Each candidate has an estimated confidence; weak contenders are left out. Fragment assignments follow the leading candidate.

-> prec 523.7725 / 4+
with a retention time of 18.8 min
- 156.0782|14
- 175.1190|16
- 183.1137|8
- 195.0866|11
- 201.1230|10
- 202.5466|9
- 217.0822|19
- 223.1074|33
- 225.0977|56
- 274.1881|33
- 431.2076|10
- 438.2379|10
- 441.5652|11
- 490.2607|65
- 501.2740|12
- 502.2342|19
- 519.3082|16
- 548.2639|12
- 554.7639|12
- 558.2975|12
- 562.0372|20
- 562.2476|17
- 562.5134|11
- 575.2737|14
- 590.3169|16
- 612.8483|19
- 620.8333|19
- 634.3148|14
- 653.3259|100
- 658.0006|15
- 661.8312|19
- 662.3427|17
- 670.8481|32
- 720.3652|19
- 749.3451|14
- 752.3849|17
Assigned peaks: 175.1190 [y1 +R], 274.1881 [y2 +V], 490.2607 [y4 +SE], 653.3259 [y5 +Y], 752.3849 [y6 +V], 225.0977 [b2 +SH], 670.8481 [b12++], 720.3652 [b13++ +V], 661.8312 [b12-H2O++], 662.3427 [b12-NH3++], 183.1137 [int(TV-H2O)], 201.1230 [int(TV)], 217.0822 [int(DT)]
ID: SHKDLGKKDTETVYSEVR
Match probability: 90%
Close rivals: nothing close
Modified residues: none
Chemical formula: C89H146N26O32
Mass error: +0.6 ppm
Explained intensity: 55%
Bonds covered: 6 of 17
Source protein: Platelet endothelial cell adhesion molecule (PECAM1, P16284)
Organism: Homo sapiens
Observed mass: 2091.061 Da
Order taken from the database: S1-H2, K3-T12, S15-E16

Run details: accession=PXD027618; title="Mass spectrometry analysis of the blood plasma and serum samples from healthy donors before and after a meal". This one is from Homo sapiens. Healthy donors gave serum before a meal and 3, 5, 7 and 9 h after a meal to follow how microbiota-derived (non-human) peptides in the bloodstream change over time after food intake. Serum peptidomes were searched against a combined human and human-microbiota protein database. Experimental condition: material: blood serum; clinical group: healthy; extract: endogenous peptides (below 10 kDa ultrafiltrate, C18 desalted). Peptides analyzed as is, no protease digest. Spectra were acquired on Q Exactive HF.